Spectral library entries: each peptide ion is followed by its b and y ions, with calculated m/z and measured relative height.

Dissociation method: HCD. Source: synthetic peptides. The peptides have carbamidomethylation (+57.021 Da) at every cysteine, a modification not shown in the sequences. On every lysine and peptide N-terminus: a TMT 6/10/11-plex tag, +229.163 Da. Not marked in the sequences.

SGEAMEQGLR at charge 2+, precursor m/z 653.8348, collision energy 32
[175.119,83%] <y(1)>
[288.203,6%] <y(2)>
[317.202,31%] <b(1)>
[345.224,9%] <y(3)>
[374.224,7%] <b(2)>
[473.283,78%] <y(4)>
[503.266,49%] <b(3)>
[574.303,45%] <b(4)>
[602.326,7%] <y(5)>
[705.344,63%] <b(5)>
[733.366,11%] <y(6)>
[804.403,42%] <y(7)>
[834.386,100%] <b(6)>
[933.446,8%] <y(8)>
[962.445,35%] <b(7)>
[990.467,41%] <y(9)>
[1019.467,62%] <b(8)>
[1132.551,44%] <b(9)>

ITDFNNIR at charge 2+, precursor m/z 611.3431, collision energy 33
[175.119,55%] <y(1)>
[288.203,8%] <y(2)>
[343.254,39%] <b(1)>
[402.246,4%] <y(3)>
[444.302,10%] <b(2)>
[516.289,4%] <y(4)>
[559.329,100%] <b(3)>
[663.357,85%] <y(5)>
[706.397,14%] <b(4)>
[778.384,7%] <y(6)>
[820.440,18%] <b(5)>
[879.432,29%] <y(7)>
[934.483,27%] <b(6)>
[1047.567,9%] <b(7)>

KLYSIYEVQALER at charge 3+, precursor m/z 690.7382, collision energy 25
[175.119,56%] <y(1)>
[294.218,19%] <b(1)^2+>
[304.162,6%] <y(2)>
[350.760,32%] <b(2)^2+>
[417.246,6%] <y(3)>
[432.291,81%] <b(3)^2+>
[475.807,60%] <b(4)^2+>
[488.283,16%] <y(4)>
[504.261,5%] <y(8)^2+>
[532.349,93%] <b(5)^2+>
[587.428,4%] <b(1)>
[613.881,60%] <b(6)^2+>
[616.341,29%] <y(5)>
[678.402,100%] <b(7)^2+>
[715.410,43%] <y(6)>
[727.937,46%] <b(8)^2+>
[791.966,45%] <b(9)^2+>
[827.484,56%] <b(10)^2+>
[844.452,34%] <y(7)>
[884.026,18%] <b(11)^2+>
[948.548,44%] <b(12)^2+>
[950.608,4%] <b(4)>
[1007.516,54%] <y(8)>
[1063.692,7%] <b(5)>
[1120.600,17%] <y(9)>
[1207.632,34%] <y(10)>
[1370.695,12%] <y(11)>
[1483.779,6%] <y(12)>

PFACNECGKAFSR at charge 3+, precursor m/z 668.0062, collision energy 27
[175.119,45%] <y(1)>
[262.151,11%] <y(2)>
[409.219,10%] <y(3)>
[447.772,7%] <y(6)^2+>
[474.291,20%] <b(2)>
[480.257,11%] <y(4)>
[527.787,100%] <y(7)^2+>
[545.328,26%] <b(3)>
[592.308,14%] <y(8)^2+>
[649.330,20%] <y(9)^2+>
[705.359,15%] <b(4)>
[729.345,19%] <y(10)^2+>
[761.881,18%] <b(9)^2+>
[764.864,28%] <y(11)^2+>
[797.400,25%] <b(10)^2+>
[819.402,11%] <b(5)>
[838.398,18%] <y(12)^2+>
[870.934,17%] <b(11)^2+>
[894.536,6%] <y(6)>
[914.450,34%] <b(12)^2+>
[948.445,21%] <b(6)>